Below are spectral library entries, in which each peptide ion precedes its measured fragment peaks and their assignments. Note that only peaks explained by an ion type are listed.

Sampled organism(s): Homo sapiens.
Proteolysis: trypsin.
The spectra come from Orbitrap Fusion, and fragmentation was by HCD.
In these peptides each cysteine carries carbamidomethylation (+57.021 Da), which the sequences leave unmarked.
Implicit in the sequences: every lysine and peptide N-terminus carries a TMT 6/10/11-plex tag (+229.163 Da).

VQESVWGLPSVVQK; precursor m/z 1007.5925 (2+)
peak_mz=159.092 | height=164 | annotation=imm(W)
peak_mz=185.092 | height=176 | annotation=internal-PS
peak_mz=230.170 | height=4165 | annotation=whole tag
peak_mz=266.150 | height=186 | annotation=internal-PSV-18
peak_mz=284.160 | height=240 | annotation=internal-PSV
peak_mz=301.244 | height=1125 | annotation=a1
peak_mz=329.238 | height=1899 | annotation=b1
peak_mz=376.276 | height=2441 | annotation=y1
peak_mz=383.228 | height=159 | annotation=internal-PSVV
peak_mz=429.302 | height=205 | annotation=a2
peak_mz=457.297 | height=1208 | annotation=b2
peak_mz=487.310 | height=263 | annotation=y2-17
peak_mz=504.334 | height=2644 | annotation=y2
peak_mz=511.287 | height=218 | annotation=internal-PSVVQ
peak_mz=558.344 | height=704 | annotation=a3
peak_mz=586.340 | height=2232 | annotation=b3
peak_mz=603.403 | height=2295 | annotation=y3
peak_mz=645.378 | height=478 | annotation=a4
peak_mz=655.359 | height=278 | annotation=b4-18
peak_mz=673.372 | height=3328 | annotation=b4
peak_mz=702.473 | height=548 | annotation=y4
peak_mz=744.445 | height=1389 | annotation=a5
peak_mz=754.432 | height=741 | annotation=b5-18
peak_mz=772.441 | height=4219 | annotation=b5
peak_mz=789.508 | height=396 | annotation=y5
peak_mz=869.535 | height=225 | annotation=y6-17
peak_mz=886.557 | height=9999 | annotation=y6
peak_mz=930.522 | height=784 | annotation=a6
peak_mz=958.521 | height=2571 | annotation=b6
peak_mz=998.591 | height=723 | annotation=precursor-18^2
peak_mz=999.084 | height=1288 | annotation=precursor-17^2
peak_mz=999.638 | height=933 | annotation=y7
peak_mz=1015.542 | height=4676 | annotation=b7
peak_mz=1056.662 | height=3651 | annotation=y8
peak_mz=1100.632 | height=1159 | annotation=a8
peak_mz=1128.625 | height=5724 | annotation=b8
peak_mz=1225.708 | height=246 | annotation=y9-17
peak_mz=1242.741 | height=3486 | annotation=y9
peak_mz=1312.712 | height=459 | annotation=b10
peak_mz=1341.811 | height=696 | annotation=y10
peak_mz=1393.762 | height=341 | annotation=b11-18
peak_mz=1411.785 | height=650 | annotation=b11
peak_mz=1428.842 | height=1154 | annotation=y11
peak_mz=1510.851 | height=667 | annotation=b12
peak_mz=1557.894 | height=525 | annotation=y12
peak_mz=1638.908 | height=401 | annotation=b13
peak_mz=1668.917 | height=365 | annotation=y13-17
peak_mz=1685.944 | height=741 | annotation=y13
Confidence in the match: 99%

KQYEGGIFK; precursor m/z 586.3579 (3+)
peak_mz=120.080 | height=1060 | annotation=imm(F)
peak_mz=136.075 | height=1256 | annotation=imm(Y)
peak_mz=230.170 | height=9999 | annotation=whole tag
peak_mz=294.218 | height=2749 | annotation=b1^2
peak_mz=358.246 | height=4092 | annotation=b2^2
peak_mz=376.276 | height=6747 | annotation=y1
peak_mz=439.778 | height=3952 | annotation=b3^2
peak_mz=504.301 | height=8719 | annotation=b4^2
peak_mz=523.345 | height=8529 | annotation=y2
peak_mz=532.811 | height=2015 | annotation=b5^2
peak_mz=561.321 | height=5534 | annotation=b6^2
peak_mz=580.354 | height=3331 | annotation=precursor-18^3
peak_mz=580.685 | height=5281 | annotation=precursor-17^3
peak_mz=609.356 | height=1306 | annotation=b7-17^2
peak_mz=617.864 | height=5376 | annotation=b7^2
peak_mz=636.429 | height=1232 | annotation=y3
peak_mz=691.400 | height=4215 | annotation=b8^2
peak_mz=693.448 | height=2292 | annotation=y4
peak_mz=715.483 | height=906 | annotation=b2
peak_mz=750.472 | height=9542 | annotation=y5
peak_mz=861.505 | height=1217 | annotation=y6-18
peak_mz=879.514 | height=3583 | annotation=y6
peak_mz=1007.597 | height=1352 | annotation=b4
peak_mz=1042.578 | height=2264 | annotation=y7
peak_mz=1121.638 | height=2301 | annotation=b6
peak_mz=1153.609 | height=913 | annotation=y8-17
peak_mz=1170.641 | height=2591 | annotation=y8
peak_mz=1206.725 | height=813 | annotation=a7
peak_mz=1234.715 | height=1574 | annotation=b7
peak_mz=1381.798 | height=788 | annotation=b8
Confidence in the match: 99%

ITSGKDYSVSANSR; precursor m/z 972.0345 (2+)
peak_mz=112.087 | height=192 | annotation=imm(R-17)
peak_mz=175.119 | height=884 | annotation=y1
peak_mz=230.170 | height=2988 | annotation=whole tag
peak_mz=262.151 | height=348 | annotation=y2
peak_mz=315.259 | height=1342 | annotation=a1
peak_mz=343.254 | height=1955 | annotation=b1
peak_mz=359.168 | height=254 | annotation=y3-17
peak_mz=376.193 | height=238 | annotation=y3
peak_mz=444.302 | height=753 | annotation=b2
peak_mz=447.232 | height=383 | annotation=y4
peak_mz=503.338 | height=172 | annotation=a3
peak_mz=531.333 | height=577 | annotation=b3
peak_mz=534.263 | height=754 | annotation=y5
peak_mz=588.356 | height=137 | annotation=b4
peak_mz=633.332 | height=350 | annotation=y6
peak_mz=655.870 | height=270 | annotation=b8^2
peak_mz=678.358 | height=184 | annotation=y10^2
peak_mz=705.406 | height=378 | annotation=b9^2
peak_mz=706.870 | height=350 | annotation=y11^2
peak_mz=720.365 | height=542 | annotation=y7
peak_mz=748.922 | height=444 | annotation=b10^2
peak_mz=750.386 | height=637 | annotation=y12^2
peak_mz=784.447 | height=242 | annotation=b11^2
peak_mz=800.911 | height=1366 | annotation=y13^2
peak_mz=841.465 | height=733 | annotation=b12^2
peak_mz=865.419 | height=184 | annotation=y8-18
peak_mz=866.404 | height=190 | annotation=y8-17
peak_mz=883.428 | height=6611 | annotation=y8
peak_mz=917.618 | height=212 | annotation=a5
peak_mz=945.615 | height=557 | annotation=b5
peak_mz=963.030 | height=4631 | annotation=precursor-18^2
peak_mz=963.526 | height=9999 | annotation=precursor-17^2
peak_mz=981.427 | height=239 | annotation=y9-17
peak_mz=998.455 | height=754 | annotation=y9
peak_mz=1060.641 | height=4646 | annotation=b6
peak_mz=1223.702 | height=378 | annotation=b7
peak_mz=1310.734 | height=300 | annotation=b8
peak_mz=1381.805 | height=216 | annotation=a9
peak_mz=1409.808 | height=494 | annotation=b9
peak_mz=1412.733 | height=758 | annotation=y11
peak_mz=1496.840 | height=319 | annotation=b10
peak_mz=1499.766 | height=1169 | annotation=y12
peak_mz=1567.870 | height=193 | annotation=b11
peak_mz=1582.801 | height=187 | annotation=y13-18
peak_mz=1583.791 | height=302 | annotation=y13-17
peak_mz=1600.814 | height=2497 | annotation=y13
peak_mz=1681.919 | height=214 | annotation=b12
Confidence in the match: 99%

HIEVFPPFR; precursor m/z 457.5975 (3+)
peak_mz=102.055 | height=1173 | annotation=imm(E)
peak_mz=110.071 | height=3334 | annotation=imm(H)
peak_mz=112.087 | height=645 | annotation=imm(R-17)
peak_mz=120.081 | height=6060 | annotation=imm(F)
peak_mz=158.092 | height=882 | annotation=y1-17
peak_mz=175.119 | height=4395 | annotation=y1
peak_mz=217.134 | height=590 | annotation=internal-FP-28
peak_mz=230.170 | height=4635 | annotation=whole tag
peak_mz=240.660 | height=495 | annotation=b2^2
peak_mz=245.128 | height=565 | annotation=internal-FP
peak_mz=258.650 | height=2264 | annotation=y4^2
peak_mz=305.181 | height=4063 | annotation=b3^2
peak_mz=322.189 | height=505 | annotation=y2
peak_mz=339.234 | height=794 | annotation=a1
peak_mz=354.716 | height=822 | annotation=b4^2
peak_mz=367.229 | height=6130 | annotation=b1
peak_mz=402.214 | height=805 | annotation=y3-17
peak_mz=419.240 | height=3891 | annotation=y3
peak_mz=446.245 | height=1136 | annotation=y7^2
peak_mz=480.312 | height=2777 | annotation=b2
peak_mz=498.282 | height=489 | annotation=y4-18
peak_mz=499.265 | height=1422 | annotation=y4-17
peak_mz=516.293 | height=9999 | annotation=y4
peak_mz=581.359 | height=406 | annotation=a3
peak_mz=609.352 | height=7249 | annotation=b3
peak_mz=663.363 | height=2889 | annotation=y5
peak_mz=680.433 | height=447 | annotation=a4
peak_mz=708.427 | height=3220 | annotation=b4
peak_mz=762.428 | height=1756 | annotation=y6
peak_mz=855.494 | height=506 | annotation=b5
peak_mz=873.456 | height=441 | annotation=y7-18
Confidence in the match: 99%